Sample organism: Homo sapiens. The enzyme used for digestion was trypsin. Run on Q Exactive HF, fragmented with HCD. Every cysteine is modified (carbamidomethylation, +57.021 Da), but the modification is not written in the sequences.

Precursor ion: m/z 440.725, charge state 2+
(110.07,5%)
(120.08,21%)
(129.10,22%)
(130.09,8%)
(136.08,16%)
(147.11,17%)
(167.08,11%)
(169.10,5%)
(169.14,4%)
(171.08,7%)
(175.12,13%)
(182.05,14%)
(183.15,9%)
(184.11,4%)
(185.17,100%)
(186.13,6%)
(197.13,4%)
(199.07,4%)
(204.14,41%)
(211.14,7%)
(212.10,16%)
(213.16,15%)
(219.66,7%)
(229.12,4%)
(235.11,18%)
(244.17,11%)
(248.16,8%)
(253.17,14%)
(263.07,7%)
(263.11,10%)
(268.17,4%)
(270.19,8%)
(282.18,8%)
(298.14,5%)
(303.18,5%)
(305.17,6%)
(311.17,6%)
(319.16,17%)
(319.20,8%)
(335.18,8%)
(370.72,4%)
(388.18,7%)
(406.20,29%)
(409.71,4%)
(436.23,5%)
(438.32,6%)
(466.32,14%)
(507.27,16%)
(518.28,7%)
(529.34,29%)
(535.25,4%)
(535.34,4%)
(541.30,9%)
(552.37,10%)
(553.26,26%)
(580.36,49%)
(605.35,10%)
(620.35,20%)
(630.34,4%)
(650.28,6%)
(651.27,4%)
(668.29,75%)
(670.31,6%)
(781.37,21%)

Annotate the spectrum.
ion	m/z
F immonium	120.08
y_1-H2O	129.10
y_1-NH3	130.09
y_1	147.11
a_2	185.17
y_2-H2O	186.13
y_2	204.14
b_2	213.16
internal FS	235.11
internal DF	263.11
y_3	319.16
y_4-H2O	388.18
y_4	406.20
y_5-H2O	535.25
y_5	553.26
y_6-H2O	650.28
y_6-NH3	651.27
y_6	668.29
y_7	781.37

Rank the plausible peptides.
VIDFSDGK
Match confidence: firm
Likely interfering peptide: LRPVNPNPLATK, 3+, precursor 440.60. Ions: y_2 248.16, b_2 270.19, y_3 319.20, b_4 466.32, y_5 529.34, b_5 580.36